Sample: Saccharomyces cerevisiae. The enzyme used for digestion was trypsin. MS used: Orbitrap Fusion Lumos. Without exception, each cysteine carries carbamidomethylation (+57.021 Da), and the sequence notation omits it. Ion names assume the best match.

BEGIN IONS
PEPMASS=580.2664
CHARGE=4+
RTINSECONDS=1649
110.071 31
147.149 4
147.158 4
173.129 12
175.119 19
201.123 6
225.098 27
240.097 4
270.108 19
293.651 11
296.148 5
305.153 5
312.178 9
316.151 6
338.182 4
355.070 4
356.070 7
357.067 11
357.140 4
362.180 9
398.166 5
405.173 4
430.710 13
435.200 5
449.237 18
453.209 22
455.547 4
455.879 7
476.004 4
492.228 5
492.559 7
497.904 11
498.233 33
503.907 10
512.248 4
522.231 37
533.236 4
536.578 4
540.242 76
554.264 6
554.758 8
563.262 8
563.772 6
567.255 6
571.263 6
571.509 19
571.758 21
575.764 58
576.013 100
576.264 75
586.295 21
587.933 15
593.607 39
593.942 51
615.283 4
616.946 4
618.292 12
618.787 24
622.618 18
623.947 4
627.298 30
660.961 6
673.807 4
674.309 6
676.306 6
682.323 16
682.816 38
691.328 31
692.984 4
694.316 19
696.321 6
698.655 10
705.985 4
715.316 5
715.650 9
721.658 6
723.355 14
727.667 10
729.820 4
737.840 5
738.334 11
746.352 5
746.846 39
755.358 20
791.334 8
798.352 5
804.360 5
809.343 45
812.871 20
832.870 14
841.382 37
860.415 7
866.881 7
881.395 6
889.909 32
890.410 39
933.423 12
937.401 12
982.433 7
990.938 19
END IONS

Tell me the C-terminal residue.
R (arginine).

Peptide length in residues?
19 residues.

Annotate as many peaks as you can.
175.119  y1 +R
312.178  y2 +H
449.237  y3 +H
586.295  y4 +H
293.651  y4++
723.355  y5 +H
362.180  y5++
860.415  y6 +H
430.710  y6++
627.298  y9++ +QQH
691.328  y10++ +Q
755.358  y11++ +Q
503.907  y11+++
812.871  y12++ +D
841.382  y13++ +G
889.909  y14++ +P
593.607  y14+++
933.423  y15++ +S
622.618  y15+++
990.938  y16++ +D
660.961  y16+++
698.655  y17+++ +L
727.667  y18+++ +S
225.098  b2 +HS
338.182  b3 +L
453.209  b4 +D
540.242  b5 +S
694.316  b7 +PG
809.343  b8 +D
405.173  b8++
937.401  b9 +Q
533.236  b10++ +Q
729.820  b13++ +QQH
798.352  b14++ +H
866.881  b15++ +H
623.947  b16+++ +H
715.316  b18+++ +HH
554.758  y8-NH3++
618.787  y9-NH3++
682.816  y10-NH3++
746.846  y11-NH3++
804.360  y12-NH3++
832.870  y13-NH3++
881.395  y14-NH3++
982.433  y16-NH3++
435.200  b4-H2O
522.231  b5-H2O
676.306  b7-H2O
791.334  b8-H2O
512.248  a5
575.764  parent-H2O++++
576.013  parent-NH3++++
173.129  internal SL-CO
201.123  internal SL
270.108  internal PGD
316.151  internal SLD
357.140  internal DSPG
398.166  internal PGDQ
110.071  immonium H
576.264  parent-NH3++++ iso1
593.942  y14+++ iso1
715.650  b18+++ iso1
890.410  y14++ iso1

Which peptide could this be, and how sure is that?
HSLDSPGDQQQQHHHHHHR (very high)